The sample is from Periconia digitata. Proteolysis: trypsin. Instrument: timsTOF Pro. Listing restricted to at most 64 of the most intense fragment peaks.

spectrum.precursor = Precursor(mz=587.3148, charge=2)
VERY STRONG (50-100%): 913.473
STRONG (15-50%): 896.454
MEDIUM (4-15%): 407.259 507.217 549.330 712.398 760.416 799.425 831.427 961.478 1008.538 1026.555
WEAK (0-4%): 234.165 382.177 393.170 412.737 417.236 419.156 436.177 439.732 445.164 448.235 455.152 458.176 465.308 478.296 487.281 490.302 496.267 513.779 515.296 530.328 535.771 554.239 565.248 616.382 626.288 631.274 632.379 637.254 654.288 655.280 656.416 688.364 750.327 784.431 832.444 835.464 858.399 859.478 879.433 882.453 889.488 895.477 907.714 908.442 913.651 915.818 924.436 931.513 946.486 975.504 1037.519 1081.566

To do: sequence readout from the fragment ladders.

Since the precursor at m/z 587.3148 has charge 2+, its neutral mass is 1172.615 Da.

Start at 19.018 (water plus a proton) and follow the y series from the C-terminus:
y? 407.259: +388.241 = a gap of unknown composition
y? 478.296: +71.037 = A
y? 549.330: +71.034 = A
y? 712.398: +163.068 = Y
y? 799.425: +87.027 = S
y? 913.473: +114.048 = N
y? 1026.555: +113.082 = L/I
End of the y ladder to MH+: 147.07 = F

Combined: FLNSYAA{388.241}. These steps give only the mass of each gap. Leu and Ile weigh the same, so both are written L.

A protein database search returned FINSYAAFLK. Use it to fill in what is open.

388.241 Da is FLK, whose residues add up to 388.247.
Calculated mass 1172.623 Da; observed 1172.615 Da.

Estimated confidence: very high
Peak identities:
- y3, 407.26
- y4, 478.30
- y5, 549.33
- y6, 712.40
- y7, 799.43
- y8, 913.47
- y9, 1026.56
- y9 2+, 513.78
- y8-H2O, 895.48
- y8-NH3, 896.45
- y8-H2O 2+, 448.24
- y9-H2O, 1008.54
- b7-NH3, 750.33
- int(SYAA), 393.17
- int(NSYA), 436.18